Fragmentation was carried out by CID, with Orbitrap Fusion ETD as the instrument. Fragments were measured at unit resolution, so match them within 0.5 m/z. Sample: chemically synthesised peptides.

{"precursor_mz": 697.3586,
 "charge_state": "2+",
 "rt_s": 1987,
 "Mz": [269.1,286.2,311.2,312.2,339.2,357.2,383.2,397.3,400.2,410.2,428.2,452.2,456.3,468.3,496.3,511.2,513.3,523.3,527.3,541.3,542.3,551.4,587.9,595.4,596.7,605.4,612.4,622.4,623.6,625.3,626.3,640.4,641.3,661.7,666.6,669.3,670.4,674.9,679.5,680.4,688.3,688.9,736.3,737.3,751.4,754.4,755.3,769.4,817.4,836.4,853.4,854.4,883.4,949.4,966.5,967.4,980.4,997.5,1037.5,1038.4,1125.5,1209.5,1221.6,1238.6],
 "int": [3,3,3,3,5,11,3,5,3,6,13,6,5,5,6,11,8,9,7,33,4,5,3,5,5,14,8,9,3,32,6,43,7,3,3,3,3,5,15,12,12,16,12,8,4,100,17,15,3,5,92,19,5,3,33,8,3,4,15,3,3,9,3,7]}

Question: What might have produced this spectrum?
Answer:
1. ALGDALVENNQLH (confident, 99%)

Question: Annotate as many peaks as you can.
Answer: 754.4 y6, 853.4 y7, 640.4 b7, 966.5 y8, 541.3 b6, 625.3 y5, 854.4 y7 iso1, 755.3 y6 iso1, 1037.5 y9, 769.4 b8, 605.4 y11(2+), 428.2 b5, 736.3 y6-18, 688.3 prec-18(2+), 357.2 b4, 511.2 y4, 622.4 b7-18, 523.3 b6-18, 1209.5 y11, 967.4 y8 iso1, 612.4 a7, 641.3 b7 iso1, 1238.6 b12, 626.3 y5 iso1, 410.2 b5-18, 836.4 y7-17, 883.4 b9, 339.2 b4-18, 397.3 y3, 542.3 b6 iso1, 997.5 b10, 751.4 b8-18, 1125.5 b11, 1038.4 y9 iso1, 400.2 a5, 269.1 y2, 1221.6 b12-17, 949.4 y8-17, 623.6 b7-18 iso1, 980.4 b10-17

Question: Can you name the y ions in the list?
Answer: y2, y3, y4, y5, y6, y7, y8, y9 and y11.